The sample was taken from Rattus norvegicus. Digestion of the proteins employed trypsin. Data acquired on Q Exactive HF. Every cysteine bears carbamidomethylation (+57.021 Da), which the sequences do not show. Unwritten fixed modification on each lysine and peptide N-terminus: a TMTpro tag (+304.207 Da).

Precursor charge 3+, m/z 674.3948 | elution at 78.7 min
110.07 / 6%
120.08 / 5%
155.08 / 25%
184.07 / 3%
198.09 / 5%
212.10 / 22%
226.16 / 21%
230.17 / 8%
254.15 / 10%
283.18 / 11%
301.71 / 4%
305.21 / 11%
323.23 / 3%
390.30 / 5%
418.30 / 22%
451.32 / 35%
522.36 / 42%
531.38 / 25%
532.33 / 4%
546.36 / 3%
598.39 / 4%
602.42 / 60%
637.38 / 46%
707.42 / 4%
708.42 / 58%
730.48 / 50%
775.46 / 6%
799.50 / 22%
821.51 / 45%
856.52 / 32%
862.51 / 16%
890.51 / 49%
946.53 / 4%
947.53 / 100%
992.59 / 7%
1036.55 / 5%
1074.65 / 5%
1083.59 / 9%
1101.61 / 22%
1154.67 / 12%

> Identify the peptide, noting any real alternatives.
LLAAGCGPGVLADAK
Estimated probability: 99%

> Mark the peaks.
mz,ion
947.53,b7
602.42,b3
708.42,y4
730.48,b5
890.51,b6
637.38,y3
821.51,y5
522.36,y2
451.32,y1
531.38,b2
155.08,internal-GP
212.10,internal-GPG
1101.61,b9
418.30,b1
862.51,a6
305.21,cleaved tag
254.15,internal-PGV
1083.59,b9-H2O
1074.65,y8
390.30,a1

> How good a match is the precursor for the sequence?
Against the calculated m/z of 674.3952, the error is -0.5 ppm.

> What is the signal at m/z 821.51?
You are looking at y5 at m/z 821.51, which corresponds to the last 5 residues (LADAK), charge 1+.